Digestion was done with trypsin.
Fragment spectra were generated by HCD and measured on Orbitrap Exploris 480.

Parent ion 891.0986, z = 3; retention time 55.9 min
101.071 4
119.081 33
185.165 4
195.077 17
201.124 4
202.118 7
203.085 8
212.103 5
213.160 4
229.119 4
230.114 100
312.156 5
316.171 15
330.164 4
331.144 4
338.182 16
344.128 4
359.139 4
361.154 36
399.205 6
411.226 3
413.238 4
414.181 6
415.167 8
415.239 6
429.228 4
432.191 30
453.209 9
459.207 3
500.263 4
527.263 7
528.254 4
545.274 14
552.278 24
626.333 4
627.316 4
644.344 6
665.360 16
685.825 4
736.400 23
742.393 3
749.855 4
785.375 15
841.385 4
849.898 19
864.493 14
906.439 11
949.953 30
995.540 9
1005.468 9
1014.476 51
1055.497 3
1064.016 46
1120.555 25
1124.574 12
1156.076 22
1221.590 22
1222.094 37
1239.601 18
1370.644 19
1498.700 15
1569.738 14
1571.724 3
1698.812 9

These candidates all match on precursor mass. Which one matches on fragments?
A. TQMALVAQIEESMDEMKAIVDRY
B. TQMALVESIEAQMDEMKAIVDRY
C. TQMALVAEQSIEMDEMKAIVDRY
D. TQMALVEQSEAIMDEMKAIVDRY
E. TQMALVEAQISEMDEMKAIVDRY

The answer is B.

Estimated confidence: confident
Peak identities: Imm-Q 101.071, int LV-CO 185.165, int SI 201.124, a2+ 202.118, int MA 203.085, b2-H2O+ 212.103, int LV 213.160, int VE 229.119, b2+ 230.114, int ESI-H2O 312.156, int MAL 316.171, int ESI 330.164, int QMA 331.144, y2+ 338.182, b3-NH3+ 344.128, b3+ 361.154, int ALVE 413.238, b4-H2O+ 414.181, b4-NH3+ 415.167, int MALV 415.239, b4+ 432.191, y3+ 453.209, int ESIE 459.207, b5-H2O+ 527.263, b5-NH3+ 528.254, b5+ 545.274, y4+ 552.278, b6-H2O+ 626.333, b6-NH3+ 627.316, b6+ 644.344, y5+ 665.360, y11++ 685.825, y6+ 736.400, y12++ 749.855, y13++ 785.375, y14-NH3++ 841.385, y14++ 849.898, y7+ 864.493, y15++ 906.439, y16++ 949.953, y8+ 995.540, y17-H2O++ 1005.468, y17++ 1014.476, y18-NH3++ 1055.497, y18++ 1064.016, y19++ 1120.555, y9+ 1124.574, y20++ 1156.076, y21++ 1221.590, y21++ M+1 1222.094, y10+ 1239.601, y11+ 1370.644, y12+ 1498.700, y13+ 1569.738